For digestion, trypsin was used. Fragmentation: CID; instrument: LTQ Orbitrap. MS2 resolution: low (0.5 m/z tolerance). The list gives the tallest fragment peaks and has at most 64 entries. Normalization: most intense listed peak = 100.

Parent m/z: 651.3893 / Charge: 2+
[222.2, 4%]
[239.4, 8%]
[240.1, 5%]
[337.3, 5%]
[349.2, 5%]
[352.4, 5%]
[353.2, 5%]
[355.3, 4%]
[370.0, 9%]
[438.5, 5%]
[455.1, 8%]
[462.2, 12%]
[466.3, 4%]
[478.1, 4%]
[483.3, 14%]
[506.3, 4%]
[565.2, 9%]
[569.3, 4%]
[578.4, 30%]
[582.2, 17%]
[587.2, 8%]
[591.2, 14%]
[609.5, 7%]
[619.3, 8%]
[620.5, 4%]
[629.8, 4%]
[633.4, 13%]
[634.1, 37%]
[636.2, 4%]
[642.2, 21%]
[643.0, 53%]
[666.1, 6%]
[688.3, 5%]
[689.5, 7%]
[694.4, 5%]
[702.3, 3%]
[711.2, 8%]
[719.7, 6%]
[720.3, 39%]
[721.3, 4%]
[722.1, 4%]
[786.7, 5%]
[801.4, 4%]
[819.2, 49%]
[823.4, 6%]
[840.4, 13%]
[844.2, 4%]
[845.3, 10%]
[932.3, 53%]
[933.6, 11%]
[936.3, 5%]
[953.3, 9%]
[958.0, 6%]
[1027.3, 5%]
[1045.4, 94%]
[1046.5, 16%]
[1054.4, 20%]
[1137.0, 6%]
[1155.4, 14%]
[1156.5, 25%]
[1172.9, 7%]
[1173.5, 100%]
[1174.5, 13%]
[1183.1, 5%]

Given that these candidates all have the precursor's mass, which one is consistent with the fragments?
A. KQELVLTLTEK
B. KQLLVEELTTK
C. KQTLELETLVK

Choose B, KQLLVEELTTK. The counts of b and y ions that match are 8 for A, 19 for B and 6 for C.

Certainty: near certain
Ions assigned:
  349.2 y3 +TTK
  462.2 y4 +L
  591.2 y5 +E
  720.3 y6 +E
  819.2 y7 +V
  932.3 y8 +L
  1045.4 y9 +L
  1173.5 y10 +Q
  587.2 y10++
  370.0 b3 +KQL
  483.3 b4 +L
  582.2 b5 +V
  711.2 b6 +E
  840.4 b7 +E
  953.3 b8 +L
  1054.4 b9 +T
  1155.4 b10 +T
  801.4 y7-H2O
  1156.5 y10-NH3
  240.1 b2-NH3
  565.2 b5-NH3
  694.4 b6-NH3
  823.4 b7-NH3
  936.3 b8-NH3
  455.1 a4
  578.4 b10++ or y10-H2O++
  642.2 parent-H2O++
  721.3 y6 iso1
  1046.5 y9 iso1
  1174.5 y10 iso1